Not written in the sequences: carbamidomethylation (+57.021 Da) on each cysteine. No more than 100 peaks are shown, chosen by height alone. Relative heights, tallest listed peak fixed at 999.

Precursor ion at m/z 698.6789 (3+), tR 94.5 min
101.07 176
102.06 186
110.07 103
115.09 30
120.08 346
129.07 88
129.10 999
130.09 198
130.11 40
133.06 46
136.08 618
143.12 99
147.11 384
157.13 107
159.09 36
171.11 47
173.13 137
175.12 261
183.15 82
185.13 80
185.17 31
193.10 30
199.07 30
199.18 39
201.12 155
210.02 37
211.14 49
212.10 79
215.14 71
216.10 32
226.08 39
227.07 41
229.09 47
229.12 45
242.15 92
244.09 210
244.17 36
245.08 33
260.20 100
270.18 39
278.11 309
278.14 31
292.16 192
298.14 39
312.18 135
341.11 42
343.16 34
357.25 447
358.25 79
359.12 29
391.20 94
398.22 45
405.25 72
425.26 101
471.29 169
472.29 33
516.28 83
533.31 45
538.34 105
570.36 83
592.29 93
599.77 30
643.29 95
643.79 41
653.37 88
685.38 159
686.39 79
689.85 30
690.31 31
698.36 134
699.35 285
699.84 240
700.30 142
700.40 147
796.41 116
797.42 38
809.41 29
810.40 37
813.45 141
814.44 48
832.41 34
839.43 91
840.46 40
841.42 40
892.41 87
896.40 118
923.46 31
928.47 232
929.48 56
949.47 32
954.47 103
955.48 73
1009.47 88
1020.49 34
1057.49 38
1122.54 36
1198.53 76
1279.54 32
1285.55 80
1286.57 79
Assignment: YKIQFENNEDQDVNPLK (0.99)
Molecular formula: C92H140N24O32; Calculated mass: 2093.0065 Da; Matched intensity: 47%; Bond coverage: 12 of 16; Residues the ladder does not order: Y1-K2, F5-N7, N8-E9
Assigned peaks: y1 +K 147.11, y2 +L 260.20, y3 +P 357.25, y4 +N 471.29, y5 +V 570.36, y6 +D 685.38, y7 +Q 813.45, y8 +D 928.47, b2 +YK 292.16, b3 +I 405.25, b4 +Q 533.31, b7 +FEN 923.46, y1-H2O 129.10, y1-NH3 130.09, y7-H2O^2 398.22, b4-NH3 516.28, b8-NH3 1020.49, int NED-H2O 341.11, int QDV 343.16, int NED 359.12, Q immonium 101.07, E immonium 102.06, F immonium 120.08, Y immonium 136.08, y1-H2O+i 130.11, y3+i 358.25, y4+i 472.29, y6+i 686.39

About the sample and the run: Organism of origin: Homo sapiens. Sample details: strain: primary erythroid progenitor (CFU-E) cells; material: whole cell lysate; clinical group: healthy donor; treatment: unstimulated, growth factor deprived; method: label-free LC-MS/MS, Q Exactive. Protein digestion was performed with trypsin. Method used for fragmentation: HCD.